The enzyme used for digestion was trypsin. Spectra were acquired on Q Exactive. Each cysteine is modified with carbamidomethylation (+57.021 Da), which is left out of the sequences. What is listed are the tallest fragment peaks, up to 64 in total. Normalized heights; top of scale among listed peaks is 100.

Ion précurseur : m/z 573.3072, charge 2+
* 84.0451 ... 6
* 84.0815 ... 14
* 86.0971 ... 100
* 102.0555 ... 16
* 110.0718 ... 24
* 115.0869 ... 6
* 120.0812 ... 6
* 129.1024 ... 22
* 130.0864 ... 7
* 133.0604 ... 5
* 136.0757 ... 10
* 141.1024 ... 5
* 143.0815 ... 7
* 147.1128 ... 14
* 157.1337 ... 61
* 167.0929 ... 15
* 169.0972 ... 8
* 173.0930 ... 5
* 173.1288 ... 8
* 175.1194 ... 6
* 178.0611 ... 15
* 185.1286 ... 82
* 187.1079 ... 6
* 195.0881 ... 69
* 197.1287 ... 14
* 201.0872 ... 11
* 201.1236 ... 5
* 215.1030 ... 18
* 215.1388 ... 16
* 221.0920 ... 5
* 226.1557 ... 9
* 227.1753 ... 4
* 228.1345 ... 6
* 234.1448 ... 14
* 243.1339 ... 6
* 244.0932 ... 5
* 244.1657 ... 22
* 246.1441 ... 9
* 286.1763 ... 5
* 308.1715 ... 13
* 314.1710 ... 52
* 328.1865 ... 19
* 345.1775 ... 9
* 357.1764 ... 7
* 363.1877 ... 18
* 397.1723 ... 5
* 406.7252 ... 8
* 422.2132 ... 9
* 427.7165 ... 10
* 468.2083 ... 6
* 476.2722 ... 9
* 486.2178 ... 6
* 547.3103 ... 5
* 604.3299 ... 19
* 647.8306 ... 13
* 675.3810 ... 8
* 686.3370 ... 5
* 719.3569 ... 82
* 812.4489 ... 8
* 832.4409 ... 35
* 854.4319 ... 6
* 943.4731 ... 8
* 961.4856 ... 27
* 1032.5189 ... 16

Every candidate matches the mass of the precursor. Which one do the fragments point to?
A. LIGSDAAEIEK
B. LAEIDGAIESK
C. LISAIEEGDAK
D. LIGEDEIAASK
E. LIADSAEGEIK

LAEIDGAIESK, listed as B. Matched ions (b and y): 3 for A, 12 for B, 3 for C, 4 for D and 3 for E.

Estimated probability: 0.99
Peak identities: 86.10 immonium L/I; 719.36 y7; 185.13 b2; 157.13 a2; 314.17 b3; 832.44 y8; 961.49 y9; 129.10 y1-H2O; 604.33 y6; 363.19 y3; 102.06 immonium E; 215.14 internal EI-CO; 1032.52 y10; 234.14 y2; 147.11 y1; 84.08 immonium K-NH3; 201.09 internal AE; 345.18 y3-H2O; 476.27 y4; 943.47 y9-H2O; 130.09 y1-NH3; 357.18 internal IDGA; 84.05 immonium E-H2O; 243.13 internal EI; 173.09 internal AE-CO; 547.31 y5; 286.18 a3; 244.09 internal DGA